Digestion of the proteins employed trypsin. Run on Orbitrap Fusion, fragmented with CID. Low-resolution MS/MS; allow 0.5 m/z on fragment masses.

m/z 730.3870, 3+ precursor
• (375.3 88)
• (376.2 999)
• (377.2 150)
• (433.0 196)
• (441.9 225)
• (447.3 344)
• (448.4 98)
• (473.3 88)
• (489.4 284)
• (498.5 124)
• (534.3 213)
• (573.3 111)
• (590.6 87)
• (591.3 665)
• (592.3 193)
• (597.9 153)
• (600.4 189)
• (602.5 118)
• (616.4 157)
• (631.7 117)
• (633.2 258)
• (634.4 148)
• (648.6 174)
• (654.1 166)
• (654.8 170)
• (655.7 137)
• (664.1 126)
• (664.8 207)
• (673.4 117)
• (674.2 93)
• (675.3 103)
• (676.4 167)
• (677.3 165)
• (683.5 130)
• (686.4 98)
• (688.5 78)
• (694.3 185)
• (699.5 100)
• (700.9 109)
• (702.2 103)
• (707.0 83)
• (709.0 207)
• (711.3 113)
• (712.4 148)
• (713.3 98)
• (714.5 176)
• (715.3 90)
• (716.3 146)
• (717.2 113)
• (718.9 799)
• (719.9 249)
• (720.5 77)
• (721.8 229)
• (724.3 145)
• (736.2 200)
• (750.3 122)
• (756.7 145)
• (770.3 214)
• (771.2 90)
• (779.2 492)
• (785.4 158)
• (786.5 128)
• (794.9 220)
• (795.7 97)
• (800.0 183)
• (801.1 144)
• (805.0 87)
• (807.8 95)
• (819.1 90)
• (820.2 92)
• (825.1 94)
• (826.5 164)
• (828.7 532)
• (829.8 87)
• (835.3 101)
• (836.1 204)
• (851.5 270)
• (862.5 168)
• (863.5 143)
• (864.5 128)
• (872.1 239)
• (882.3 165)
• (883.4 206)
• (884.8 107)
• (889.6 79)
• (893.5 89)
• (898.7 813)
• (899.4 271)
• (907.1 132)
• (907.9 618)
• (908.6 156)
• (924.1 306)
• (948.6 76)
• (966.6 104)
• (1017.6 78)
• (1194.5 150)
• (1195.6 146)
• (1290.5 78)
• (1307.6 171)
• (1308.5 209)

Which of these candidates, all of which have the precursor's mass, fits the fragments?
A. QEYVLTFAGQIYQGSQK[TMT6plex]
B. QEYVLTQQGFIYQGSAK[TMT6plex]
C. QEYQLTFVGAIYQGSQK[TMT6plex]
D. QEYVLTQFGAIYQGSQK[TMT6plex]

Chosen: B (QEYVLTQQGFIYQGSAK[TMT6plex]). Matched b and y fragment ions: 11 for A, 18 for B, 6 for C and 11 for D.

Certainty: 99%
Peak annotations:
mz,ion
376.2,y1
377.2,y1 iso1
447.3,y2
448.4,y2 iso1
534.3,y3
573.3,y4-H2O
591.3,y4
592.3,y4 iso1
597.9,b10++
600.4,y9++
633.2,b5
716.3,b6-H2O
779.2,y12++
800.0,b13++
828.7,b14++
872.1,b15++
882.3,y6
898.7,b16-H2O++
907.9,b16++
966.6,y15++
1194.5,b10
1290.5,b11-NH3
1307.6,b11